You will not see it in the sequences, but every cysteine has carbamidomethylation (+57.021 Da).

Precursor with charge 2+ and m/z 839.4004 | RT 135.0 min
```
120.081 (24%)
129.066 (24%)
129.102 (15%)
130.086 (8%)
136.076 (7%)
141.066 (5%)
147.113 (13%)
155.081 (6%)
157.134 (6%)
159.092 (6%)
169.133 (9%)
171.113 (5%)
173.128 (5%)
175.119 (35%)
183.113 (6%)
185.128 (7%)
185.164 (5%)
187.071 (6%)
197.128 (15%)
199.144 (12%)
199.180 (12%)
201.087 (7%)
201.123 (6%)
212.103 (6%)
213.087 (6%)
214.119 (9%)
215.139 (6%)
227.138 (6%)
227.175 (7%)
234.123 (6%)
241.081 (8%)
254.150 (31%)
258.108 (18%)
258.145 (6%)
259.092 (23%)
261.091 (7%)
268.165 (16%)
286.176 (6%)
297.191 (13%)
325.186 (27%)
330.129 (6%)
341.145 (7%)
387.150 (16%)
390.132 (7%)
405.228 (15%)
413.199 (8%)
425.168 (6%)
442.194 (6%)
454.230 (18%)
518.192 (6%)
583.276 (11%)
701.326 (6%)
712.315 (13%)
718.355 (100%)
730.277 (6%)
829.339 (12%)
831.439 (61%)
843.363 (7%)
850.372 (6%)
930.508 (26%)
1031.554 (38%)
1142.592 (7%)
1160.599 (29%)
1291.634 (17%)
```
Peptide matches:
1) GAEEMETVIPTDVMR | fairly confident, 90%
Precursor mass error: +6.7 ppm | Source protein: protein deglycase (PARK7, H0YWD3) | Protein positions: 51-65 | Residues the ladder does not order: G1-A2, P10-D12, V13-M14
Annotated peaks: 129.066 is b2; 173.128 is int. TV-CO; 175.119 is y1; 183.113 is int. TV-H2O; 201.087 is int. AE; 201.123 is int. TV; 241.081 is int. EE-H2O; 258.108 is b3; 259.092 is int. EE; 261.091 is int. EM; 330.129 is int. AEE; 387.150 is b4; 390.132 is int. EEM; 405.228 is y3; 518.192 is b5; 701.326 is y6-NH3; 718.355 is y6; 730.277 is b7-H2O; 829.339 is b8-H2O; 831.439 is y7; 930.508 is y8; 1031.554 is y9; 1142.592 is y10-H2O; 1160.599 is y10; 1291.634 is y11

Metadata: Sample organism: Taeniopygia guttata. Conditions of this sample: run type: fraction series; extract: RIPA buffer protein extract, SDS-PAGE in-gel tryptic digest. Proteolysis: trypsin. The instrument was Q Exactive, and the fragmentation method was HCD.